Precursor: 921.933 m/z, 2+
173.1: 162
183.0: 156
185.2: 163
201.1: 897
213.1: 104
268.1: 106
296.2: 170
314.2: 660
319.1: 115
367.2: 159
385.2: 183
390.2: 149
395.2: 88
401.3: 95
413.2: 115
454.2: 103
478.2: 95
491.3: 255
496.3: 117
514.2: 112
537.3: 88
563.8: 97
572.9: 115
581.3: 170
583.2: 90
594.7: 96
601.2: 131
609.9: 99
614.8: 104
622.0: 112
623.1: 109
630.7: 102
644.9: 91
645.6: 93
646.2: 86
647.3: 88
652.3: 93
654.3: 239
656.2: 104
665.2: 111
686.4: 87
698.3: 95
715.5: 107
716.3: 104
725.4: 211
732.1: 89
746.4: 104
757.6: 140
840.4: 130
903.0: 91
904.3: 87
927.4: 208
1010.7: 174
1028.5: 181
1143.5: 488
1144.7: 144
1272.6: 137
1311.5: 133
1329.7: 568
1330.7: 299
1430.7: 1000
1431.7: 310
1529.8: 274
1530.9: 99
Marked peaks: 1430.7 y14 | 201.1 b2 | 314.2 b3 | 1329.7 y13 | 1143.5 y11 | 1431.7 y14 isotope | 1330.7 y13 isotope | 1529.8 y15 | 491.3 y5 | 654.3 y6 | 725.4 y7 | 927.4 y9 | 385.2 a4 | 1028.5 y10 | 296.2 b3-H2O | 173.1 a2 | 183.0 b2-H2O | 390.2 y4 | 1272.6 y12 | 1311.5 y13-H2O | 840.4 y8 | 496.3 b5-H2O | 413.2 b4 | 319.1 y3 | 514.2 b5 | 1530.9 y15 isotope | 395.2 b4-H2O
Best candidate: EAIVTGEN[+0.9840]TSDAYTAATK
Confidence: confident
Calculated monoisotopic mass: 1841.8531 Da
Protein match: Small ribosomal subunit protein bS20 (rpsT, B8I3I4)
Organism: Ruminiclostridium cellulolyticum
Precursor neutral mass: 1841.851 Da
Stretches of unproven order: E1-A2, A16-K18

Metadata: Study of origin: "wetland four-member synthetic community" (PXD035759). Recorded for this sample: organism: Ruminiclostridium cellulolyticum + Desulfovibrio vulgaris + Methanospirillum hungatei + Methanosaeta concilii; strain: H10 + Hildenborough + JF-1 + GP6; material: cells (quad-culture cell pellet); medium: modified VM medium with 10 g/L cellulose. The digest was prepared with trypsin. Acquired on LTQ Orbitrap Elite with HCD. Low-resolution MS/MS; allow 0.5 m/z on fragment masses.